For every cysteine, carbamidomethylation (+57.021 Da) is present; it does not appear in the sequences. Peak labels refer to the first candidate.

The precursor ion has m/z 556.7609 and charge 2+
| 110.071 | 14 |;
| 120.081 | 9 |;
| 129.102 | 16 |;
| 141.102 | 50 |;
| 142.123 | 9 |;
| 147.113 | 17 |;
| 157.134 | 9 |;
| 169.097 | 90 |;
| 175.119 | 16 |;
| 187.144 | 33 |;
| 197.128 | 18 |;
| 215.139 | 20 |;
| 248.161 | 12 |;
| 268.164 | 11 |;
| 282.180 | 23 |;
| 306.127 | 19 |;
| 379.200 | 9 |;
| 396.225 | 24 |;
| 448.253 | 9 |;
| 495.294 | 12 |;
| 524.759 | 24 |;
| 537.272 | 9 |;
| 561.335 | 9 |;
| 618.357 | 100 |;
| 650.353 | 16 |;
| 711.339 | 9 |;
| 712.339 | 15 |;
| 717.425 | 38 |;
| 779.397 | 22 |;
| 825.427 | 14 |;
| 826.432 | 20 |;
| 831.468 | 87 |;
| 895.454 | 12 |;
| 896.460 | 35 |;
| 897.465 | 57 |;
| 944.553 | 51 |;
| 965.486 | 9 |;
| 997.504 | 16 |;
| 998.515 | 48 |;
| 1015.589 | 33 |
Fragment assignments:
- 129.102: y1-H2O
- 147.113: y1
- 248.161: y2
- 306.127: a2
- 379.200: y3
- 524.759: parent-CH4SO^2
- 537.272: y5
- 650.353: y6
- 779.397: y7
What it could be:
* M[+15.9949]WELSAMTK - fairly confident
Modifications: oxidation on M1; Intensity explained: 14%; Bonds covered: 6 of 8; Precursor neutral mass: 1111.507 Da

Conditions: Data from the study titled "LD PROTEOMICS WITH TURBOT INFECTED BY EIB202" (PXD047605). The origin of the sample is Scophthalmus maximus. Sample conditions: material: liver lipid droplets; time: 48 hours post-injection; treatment: PBS injection (control). The digestion used trypsin. Spectra from Q Exactive HF, fragmentation method HCD.